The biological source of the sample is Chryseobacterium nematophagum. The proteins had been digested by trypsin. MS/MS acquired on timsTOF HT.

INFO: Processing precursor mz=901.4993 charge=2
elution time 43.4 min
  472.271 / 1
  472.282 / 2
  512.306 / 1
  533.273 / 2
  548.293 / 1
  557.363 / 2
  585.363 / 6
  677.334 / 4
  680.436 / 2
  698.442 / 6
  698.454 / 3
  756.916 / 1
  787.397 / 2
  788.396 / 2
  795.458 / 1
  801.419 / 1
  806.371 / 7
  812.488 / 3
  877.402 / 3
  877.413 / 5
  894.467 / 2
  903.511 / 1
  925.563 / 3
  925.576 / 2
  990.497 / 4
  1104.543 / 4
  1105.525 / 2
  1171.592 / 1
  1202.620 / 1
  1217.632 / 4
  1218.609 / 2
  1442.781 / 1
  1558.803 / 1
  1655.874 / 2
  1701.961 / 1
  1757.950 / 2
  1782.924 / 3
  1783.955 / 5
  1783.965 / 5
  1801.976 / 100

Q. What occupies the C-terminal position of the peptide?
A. Residue: lysine (K).

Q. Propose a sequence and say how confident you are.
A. {"TKELLLNLAEEC(+57.02)QLK": "very high"}

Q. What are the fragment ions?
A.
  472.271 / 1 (unknown)
  472.282 / 2 (b4)
  512.306 / 1 (unknown)
  533.273 / 2 (unknown)
  548.293 / 1 (y4)
  557.363 / 2 (unknown)
  585.363 / 6 (b5)
  677.334 / 4 (y5)
  680.436 / 2 (b6-H2O)
  698.442 / 6 (b6)
  698.454 / 3 (unknown)
  756.916 / 1 (unknown)
  787.397 / 2 (unknown)
  788.396 / 2 (unknown)
  795.458 / 1 (b7-NH3)
  801.419 / 1 (unknown)
  806.371 / 7 (y6)
  812.488 / 3 (b7)
  877.402 / 3 (unknown)
  877.413 / 5 (y7)
  894.467 / 2 (unknown)
  903.511 / 1 (unknown)
  925.563 / 3 (unknown)
  925.576 / 2 (b8)
  990.497 / 4 (y8)
  1104.543 / 4 (y9)
  1105.525 / 2 (unknown)
  1171.592 / 1 (unknown)
  1202.620 / 1 (unknown)
  1217.632 / 4 (y10)
  1218.609 / 2 (unknown)
  1442.781 / 1 (unknown)
  1558.803 / 1 (unknown)
  1655.874 / 2 (b14)
  1701.961 / 1 (unknown)
  1757.950 / 2 (unknown)
  1782.924 / 3 (unknown)
  1783.955 / 5 (unknown)
  1783.965 / 5 (unknown)
  1801.976 / 100 (precursor)